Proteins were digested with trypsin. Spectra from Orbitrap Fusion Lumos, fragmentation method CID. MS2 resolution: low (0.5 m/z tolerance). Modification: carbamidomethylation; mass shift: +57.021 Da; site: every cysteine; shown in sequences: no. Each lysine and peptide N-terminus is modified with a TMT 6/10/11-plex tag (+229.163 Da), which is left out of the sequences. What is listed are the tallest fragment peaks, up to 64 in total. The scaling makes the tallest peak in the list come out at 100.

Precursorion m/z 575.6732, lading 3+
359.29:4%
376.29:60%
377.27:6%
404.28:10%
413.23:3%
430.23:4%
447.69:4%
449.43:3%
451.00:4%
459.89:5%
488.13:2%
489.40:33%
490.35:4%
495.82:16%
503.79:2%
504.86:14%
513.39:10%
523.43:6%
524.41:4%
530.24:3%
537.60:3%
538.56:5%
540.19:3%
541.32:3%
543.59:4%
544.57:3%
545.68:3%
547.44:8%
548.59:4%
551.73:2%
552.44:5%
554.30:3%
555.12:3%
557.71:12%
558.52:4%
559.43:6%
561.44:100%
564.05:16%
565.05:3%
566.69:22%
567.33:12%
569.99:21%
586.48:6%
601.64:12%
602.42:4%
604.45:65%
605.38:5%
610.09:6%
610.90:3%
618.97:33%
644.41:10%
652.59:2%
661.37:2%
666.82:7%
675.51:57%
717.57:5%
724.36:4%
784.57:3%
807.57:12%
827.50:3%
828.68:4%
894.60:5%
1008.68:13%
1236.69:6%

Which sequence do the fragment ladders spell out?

In neutral form, the 3+ precursor at m/z 575.6732 has a mass of 1723.998 Da.

y series, read from the C-terminus, starting from water plus a proton (19.018):
y1 376.29: +357.27 = K(+229.16)
y2 489.40: +113.11 = L/I
y3 604.45: +115.05 = D
y4 717.57: +113.12 = L/I
Going from the last y ion to the whole peptide (MH+): 1007.44 = unidentified residues

b series, N-terminal residue first, counted from a proton (1.007):
b(n) 513.39: +512.38 = a gap consistent with P + W, after taking off the terminal +229.16
b(n) 644.41: +131.02 = M
b(n) 807.57: +163.16 = Y
b(n) 894.60: +87.03 = S
b(n) 1008.68: +114.08 = N
b(n) 1236.69: +228.01 = a gap consistent with D + L/I, or E + V, or M + P, or N + N
From: last b ion; to: whole peptide (MH+ - H2O); difference: 470.30 = a gap consistent with K(+229.16) + L/I

These singly charged ions give only part of the sequence: {512.38}MYSNLDLK. Each L may be isoleucine.

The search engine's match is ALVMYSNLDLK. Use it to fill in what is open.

[+229.1629]-ALV weighs 512.353, for the gap of 512.38.
Total: 1723.995 Da calculated, 1723.998 Da from the precursor.

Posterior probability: 99%
Identified fragments:
  376.29 y1
  377.27 y1 isotope
  404.28 b5^2
  459.89 y6^2
  489.40 y2
  490.35 y2 isotope
  495.82 b7-H2O^2
  504.86 b7^2
  513.39 b3
  541.32 y7^2
  561.44 b8^2
  569.99 precursor-H2O^3
  586.48 y3-H2O
  604.45 y3
  605.38 y3 isotope
  618.97 b9^2
  644.41 b4
  675.51 b10^2
  717.57 y4
  807.57 b5
  894.60 b6
  1008.68 b7
  1236.69 b9